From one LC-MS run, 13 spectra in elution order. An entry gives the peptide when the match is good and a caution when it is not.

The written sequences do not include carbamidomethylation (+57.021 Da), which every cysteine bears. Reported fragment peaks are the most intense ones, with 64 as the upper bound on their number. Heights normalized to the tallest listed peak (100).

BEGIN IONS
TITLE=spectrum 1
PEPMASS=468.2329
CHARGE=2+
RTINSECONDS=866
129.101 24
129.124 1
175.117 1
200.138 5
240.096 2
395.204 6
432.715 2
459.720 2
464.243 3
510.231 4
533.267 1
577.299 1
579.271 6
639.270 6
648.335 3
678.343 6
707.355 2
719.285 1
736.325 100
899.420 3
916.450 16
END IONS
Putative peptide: AKPEDGYR
Match confidence: 99%
Explained intensity: 65%
Cleavage: one end was not made by the enzyme
Annotation:
m/z 175.117: y1
m/z 200.138: b2
m/z 395.204: y3
m/z 432.715: y7 2+
m/z 459.720: parent-NH3 2+
m/z 510.231: y4
m/z 639.270: y5
m/z 736.325: y6

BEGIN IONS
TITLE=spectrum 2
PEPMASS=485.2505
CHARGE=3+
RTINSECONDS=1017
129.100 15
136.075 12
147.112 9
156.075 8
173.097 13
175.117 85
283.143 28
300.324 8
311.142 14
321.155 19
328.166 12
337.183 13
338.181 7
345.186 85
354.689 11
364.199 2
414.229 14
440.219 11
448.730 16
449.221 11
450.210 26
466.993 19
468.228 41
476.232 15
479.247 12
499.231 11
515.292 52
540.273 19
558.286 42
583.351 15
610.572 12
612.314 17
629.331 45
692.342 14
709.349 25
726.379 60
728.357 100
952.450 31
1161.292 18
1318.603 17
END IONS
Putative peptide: KGEVGSP[+15.9949]GPNGLP[+15.9949]GR
Match confidence: 75%
Annotation:
m/z 173.097: y3 2+
m/z 175.117: y1
m/z 345.186: y3
m/z 414.229: b4
m/z 440.219: y9-NH3 2+
m/z 448.730: y9 2+
m/z 479.247: parent-H2O 3+
m/z 515.292: y5
m/z 540.273: b6-H2O
m/z 558.286: b6
m/z 612.314: y6-NH3
m/z 629.331: y6
m/z 709.349: y7-NH3
m/z 726.379: y7
m/z 728.357: b8

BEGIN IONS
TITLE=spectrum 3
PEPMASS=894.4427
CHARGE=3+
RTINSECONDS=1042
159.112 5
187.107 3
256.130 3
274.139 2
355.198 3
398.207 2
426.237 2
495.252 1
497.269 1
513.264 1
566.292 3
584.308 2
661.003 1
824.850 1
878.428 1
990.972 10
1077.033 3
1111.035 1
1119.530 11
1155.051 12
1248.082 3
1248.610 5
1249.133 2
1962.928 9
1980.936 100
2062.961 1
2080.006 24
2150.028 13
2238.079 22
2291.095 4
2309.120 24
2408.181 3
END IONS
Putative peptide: SVSVASAVPQQQQQQHHQQHDSVK
Match confidence: 90%
Explained intensity: 87%
Cleavage: one end was not made by the enzyme
Annotation:
m/z 159.112: a2
m/z 187.107: b2
m/z 256.130: b3-H2O
m/z 274.139: b3
m/z 355.198: b4-H2O
m/z 426.237: b5-H2O
m/z 513.264: b6-H2O
m/z 584.308: b7-H2O
m/z 878.428: y14 2+
m/z 990.972: y16 2+
m/z 1111.035: y19-NH3 2+
m/z 1119.530: y19 2+
m/z 1155.051: y20 2+
m/z 1962.928: y16-H2O
m/z 1980.936: y16
m/z 2062.961: y17-NH3
m/z 2080.006: y17
m/z 2238.079: y19
m/z 2291.095: y20-H2O
m/z 2309.120: y20
m/z 2408.181: y21

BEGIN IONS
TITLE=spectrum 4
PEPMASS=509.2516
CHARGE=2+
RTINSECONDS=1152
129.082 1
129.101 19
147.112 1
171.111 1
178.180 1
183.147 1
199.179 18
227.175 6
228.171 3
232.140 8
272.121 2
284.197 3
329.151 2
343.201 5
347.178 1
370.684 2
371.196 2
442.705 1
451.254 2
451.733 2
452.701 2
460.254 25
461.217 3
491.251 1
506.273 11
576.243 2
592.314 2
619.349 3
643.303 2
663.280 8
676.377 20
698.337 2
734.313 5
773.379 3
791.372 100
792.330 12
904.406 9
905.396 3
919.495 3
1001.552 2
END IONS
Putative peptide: ILGASDNN[+0.9840]GR
Match confidence: 75%
Competing matches: ILGASDN[+0.9840]NGR, 20%
Annotation (best match):
m/z 199.179: a2
m/z 227.175: b2
m/z 232.140: y2
m/z 284.197: b3
m/z 452.701: y9 2+
m/z 461.217: y4
m/z 576.243: y5
m/z 663.280: y6
m/z 734.313: y7
m/z 904.406: y9

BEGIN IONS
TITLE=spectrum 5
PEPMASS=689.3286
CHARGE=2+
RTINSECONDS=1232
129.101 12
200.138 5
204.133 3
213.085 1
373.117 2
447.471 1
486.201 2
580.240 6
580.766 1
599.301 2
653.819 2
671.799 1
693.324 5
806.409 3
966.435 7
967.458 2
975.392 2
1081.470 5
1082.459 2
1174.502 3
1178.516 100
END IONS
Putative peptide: unknown

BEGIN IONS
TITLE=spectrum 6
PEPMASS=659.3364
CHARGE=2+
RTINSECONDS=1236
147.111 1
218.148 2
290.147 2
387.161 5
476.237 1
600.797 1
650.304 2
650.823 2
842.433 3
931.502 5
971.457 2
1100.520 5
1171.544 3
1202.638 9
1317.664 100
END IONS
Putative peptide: DRN[+0.9840]GVVTVEEAK
Match confidence: 90%
Explained intensity: 95%
Annotation:
m/z 147.111: y1
m/z 218.148: y2
m/z 387.161: b3
m/z 476.237: y4
m/z 650.823: parent-NH3 2+
m/z 842.433: b8
m/z 931.502: y9
m/z 1100.520: b10
m/z 1171.544: b11
m/z 1202.638: y11
m/z 1317.664: parent

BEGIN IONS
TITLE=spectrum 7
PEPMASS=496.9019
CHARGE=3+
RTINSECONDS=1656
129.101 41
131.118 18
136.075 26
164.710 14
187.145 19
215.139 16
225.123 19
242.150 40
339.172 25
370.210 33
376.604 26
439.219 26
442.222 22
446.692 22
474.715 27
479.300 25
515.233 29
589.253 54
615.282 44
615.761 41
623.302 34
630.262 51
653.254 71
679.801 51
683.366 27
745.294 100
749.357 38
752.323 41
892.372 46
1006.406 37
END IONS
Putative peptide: IQQLNFN[+0.9840]DCHAK
Match confidence: 99%
Explained intensity: 52%
Annotation:
m/z 129.101: y1-H2O
m/z 225.123: b2-NH3
m/z 242.150: b2
m/z 370.210: b3
m/z 446.692: y7 2+
m/z 515.233: y4
m/z 615.282: y10-H2O 2+
m/z 615.761: y10-NH3 2+
m/z 630.262: y5
m/z 679.801: y11-NH3 2+
m/z 745.294: y6
m/z 892.372: y7
m/z 1006.406: y8

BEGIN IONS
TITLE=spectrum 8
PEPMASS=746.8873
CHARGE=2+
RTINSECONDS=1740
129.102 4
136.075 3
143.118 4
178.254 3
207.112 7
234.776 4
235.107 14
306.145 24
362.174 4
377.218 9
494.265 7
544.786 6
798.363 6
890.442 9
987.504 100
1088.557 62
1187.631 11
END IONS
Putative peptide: YAAVTPSENSINVK
Match confidence: 90%
Explained intensity: 89%
Cleavage: one end was not made by the enzyme
Annotation:
m/z 129.102: y1-H2O
m/z 136.075: imm(Y)
m/z 207.112: a2
m/z 235.107: b2
m/z 306.145: b3
m/z 494.265: y9 2+
m/z 544.786: y10 2+
m/z 890.442: y8
m/z 987.504: y9
m/z 1088.557: y10
m/z 1187.631: y11

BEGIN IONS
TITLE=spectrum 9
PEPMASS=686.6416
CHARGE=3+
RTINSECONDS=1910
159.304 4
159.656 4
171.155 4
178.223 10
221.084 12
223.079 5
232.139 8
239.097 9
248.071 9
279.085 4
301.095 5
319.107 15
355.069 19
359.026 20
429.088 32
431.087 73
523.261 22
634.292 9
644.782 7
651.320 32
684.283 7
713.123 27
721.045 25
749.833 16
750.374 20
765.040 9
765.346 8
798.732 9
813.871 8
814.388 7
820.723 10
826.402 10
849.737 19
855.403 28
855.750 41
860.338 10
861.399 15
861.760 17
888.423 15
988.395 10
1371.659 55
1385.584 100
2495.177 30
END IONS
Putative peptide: CSALQLPSNVQSECHN[+0.9840]GR
Match confidence: 90%
Explained intensity: 26%
Annotation:
m/z 232.139: y2
m/z 248.071: b2
m/z 301.095: b3-H2O
m/z 319.107: b3
m/z 644.782: y11 2+
m/z 684.283: y12-H2O 2+
m/z 749.833: y13 2+
m/z 813.871: y14 2+
m/z 860.338: y7
m/z 861.399: y15-H2O 2+
m/z 988.395: y8
m/z 1385.584: y12

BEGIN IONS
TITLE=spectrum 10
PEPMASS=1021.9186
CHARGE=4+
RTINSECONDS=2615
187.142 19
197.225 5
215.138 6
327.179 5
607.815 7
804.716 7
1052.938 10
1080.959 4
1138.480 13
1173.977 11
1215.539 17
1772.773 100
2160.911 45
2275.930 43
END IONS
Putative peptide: TIPFSHINDDYCDCADGSDEPGTAACPQGQFHCVN[+0.9840]K
Match confidence: 30%
Competing matches: TIPFSHINDDYCDCADGSDEPGTAACPQ[+0.9840]GQFHCVNK, 15%; TIPFSHINDDYCDCADGSDEPGTAACPQGQ[+0.9840]FHCVNK, 15%
Annotation (best match):
m/z 187.142: a2
m/z 215.138: b2
m/z 1080.959: y20 2+
m/z 1138.480: y21 2+
m/z 1173.977: y22 2+
m/z 1215.539: y10
m/z 1772.773: y16
m/z 2160.911: y20
m/z 2275.930: y21

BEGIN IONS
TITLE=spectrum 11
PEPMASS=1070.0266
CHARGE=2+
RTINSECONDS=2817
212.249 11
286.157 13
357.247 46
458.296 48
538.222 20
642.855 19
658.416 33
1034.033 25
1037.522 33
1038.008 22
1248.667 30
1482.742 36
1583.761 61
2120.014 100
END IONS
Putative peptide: APNSNATSM[+15.9949]FDNTITVTPIK picked at isotope +1
Match confidence: 90%
Explained intensity: 62%
Annotation:
m/z 357.247: y3
m/z 458.296: y4
m/z 538.222: b6-NH3
m/z 658.416: y6
m/z 1037.522: parent-CH4SO 2+
m/z 1248.667: y11
m/z 1482.742: y13
m/z 1583.761: y14

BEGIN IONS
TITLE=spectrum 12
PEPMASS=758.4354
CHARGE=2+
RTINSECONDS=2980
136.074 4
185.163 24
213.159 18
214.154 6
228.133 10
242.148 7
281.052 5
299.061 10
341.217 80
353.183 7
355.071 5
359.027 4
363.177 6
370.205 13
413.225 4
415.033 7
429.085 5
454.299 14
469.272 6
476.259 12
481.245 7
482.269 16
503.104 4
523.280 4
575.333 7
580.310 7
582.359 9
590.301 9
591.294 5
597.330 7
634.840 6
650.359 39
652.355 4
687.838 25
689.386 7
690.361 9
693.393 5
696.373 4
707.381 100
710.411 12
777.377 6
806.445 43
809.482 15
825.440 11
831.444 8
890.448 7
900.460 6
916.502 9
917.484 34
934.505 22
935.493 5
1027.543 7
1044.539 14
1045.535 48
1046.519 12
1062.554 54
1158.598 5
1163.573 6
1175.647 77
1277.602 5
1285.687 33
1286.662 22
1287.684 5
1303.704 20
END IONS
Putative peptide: IVQIQQVGPAHLNV
Match confidence: 99%
Explained intensity: 69%
Cleavage: one end was not made by the enzyme
Annotation:
m/z 185.163: a2
m/z 213.159: b2
m/z 214.154: internal QI-CO
m/z 228.133: internal VQ
m/z 242.148: internal QI
m/z 341.217: b3
m/z 363.177: internal GPAH
m/z 370.205: internal QIQ
m/z 454.299: b4
m/z 469.272: internal VQIQ
m/z 482.269: y4
m/z 582.359: b5
m/z 650.359: y6
m/z 652.355: y12 2+
m/z 690.361: y7-NH3
m/z 693.393: b6-NH3
m/z 707.381: y7
m/z 710.411: b6
m/z 806.445: y8
m/z 809.482: b7
m/z 917.484: y9-NH3
m/z 934.505: y9
m/z 1045.535: y10-NH3
m/z 1062.554: y10
m/z 1175.647: y11
m/z 1303.704: y12

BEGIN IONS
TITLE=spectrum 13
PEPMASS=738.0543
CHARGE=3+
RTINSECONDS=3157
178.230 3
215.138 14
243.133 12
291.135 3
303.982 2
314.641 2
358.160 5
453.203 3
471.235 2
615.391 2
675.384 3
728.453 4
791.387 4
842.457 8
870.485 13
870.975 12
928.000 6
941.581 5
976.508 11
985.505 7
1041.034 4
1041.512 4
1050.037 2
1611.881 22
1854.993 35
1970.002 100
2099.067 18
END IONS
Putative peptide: LEDN[+0.9840]GAGQEDIKNVLQLQVK
Match confidence: 60%
Competing matches: LEDNGAGQ[+0.9840]EDIKNVLQLQVK, 10%
Annotation (best match):
m/z 215.138: a2
m/z 243.133: b2
m/z 358.160: b3
m/z 615.391: y5
m/z 728.453: y6
m/z 870.485: y16 2+
m/z 928.000: y17 2+
m/z 941.581: y8
m/z 976.508: y18-H2O 2+
m/z 985.505: y18 2+
m/z 1041.034: y19-H2O 2+
m/z 1041.512: y19-NH3 2+
m/z 1050.037: y19 2+
m/z 1611.881: y14
m/z 1854.993: y17
m/z 1970.002: y18
m/z 2099.067: y19

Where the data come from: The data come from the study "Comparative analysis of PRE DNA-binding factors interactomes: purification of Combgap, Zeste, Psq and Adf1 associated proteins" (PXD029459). The sample material stems from Drosophila melanogaster. Affinity purification coupled to mass spectrometry was used to identify proteins associated with four Polycomb Response Element DNA-binding factors (Combgap, Psq, Zeste and Adf1) in Drosophila. Nuclear extracts from S2 cells were immunoprecipitated with polyclonal antibodies against each factor or with non-immune rabbit IgG as a control, each in triplicate. Conditions of this sample: strain: S2 cells; material: nuclear extract; extract: immunoprecipitation eluate. The peptides come from proteins digested with trypsin. Mass spectrometer: Orbitrap Fusion Lumos.